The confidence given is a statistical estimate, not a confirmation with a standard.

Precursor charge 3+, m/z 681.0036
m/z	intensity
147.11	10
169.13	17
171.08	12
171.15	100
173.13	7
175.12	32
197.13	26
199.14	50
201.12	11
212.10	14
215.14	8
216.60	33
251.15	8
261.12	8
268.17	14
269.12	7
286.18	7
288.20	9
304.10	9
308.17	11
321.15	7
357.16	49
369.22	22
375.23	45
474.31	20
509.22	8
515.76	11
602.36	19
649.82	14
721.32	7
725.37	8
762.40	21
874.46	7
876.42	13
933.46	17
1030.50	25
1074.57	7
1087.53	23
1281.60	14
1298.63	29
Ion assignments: 175.12: y1 +R; 288.20: y2 +L; 375.23: y3 +S; 474.31: y4 +V; 602.36: y5 +Q; 762.40: y6 +C(cam); 876.42: y7 +N; 933.46: y8 +G; 1030.50: y9 +P; 515.76: y9²⁺; 1087.53: y10 +G; 1298.63: y12 +PN; 649.82: y12²⁺; 199.14: b2 +VV; 286.18: b3 +S; 1281.60: y12-NH3; 721.32: y13-NH3²⁺; 268.17: b3-H2O; 369.22: b4-H2O; 725.37: b7-H2O; 171.15: a2; 169.13: internal PV-CO; 173.13: internal SL-CO; 197.13: internal PV; 201.12: internal SL; 212.10: internal PN; 269.12: internal PNG; 357.16: internal PVC(cam)
Suggested sequence: VVSTPVC(cam)PNGPGNC(cam)QVSLR (prob. 0.99)
Mods: carbamidomethylation on C7 and carbamidomethylation on C14; Chemical formula: C84H141N27O28S2; Monoisotopic mass: 2039.9881 Da; Matched intensity: 83%; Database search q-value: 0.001; Order not fixed by the main ion series: T4-C7, P8-N9

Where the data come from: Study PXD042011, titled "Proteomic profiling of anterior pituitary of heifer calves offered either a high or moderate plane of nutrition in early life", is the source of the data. Taxon: Bos taurus. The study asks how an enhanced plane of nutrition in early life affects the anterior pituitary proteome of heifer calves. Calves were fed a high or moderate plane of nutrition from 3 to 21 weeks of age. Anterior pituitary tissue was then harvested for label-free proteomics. Experimental condition: material: anterior pituitary; time: 21 weeks of age. The proteins had been digested by trypsin. Fragment spectra were generated by HCD and measured on Q Exactive HF.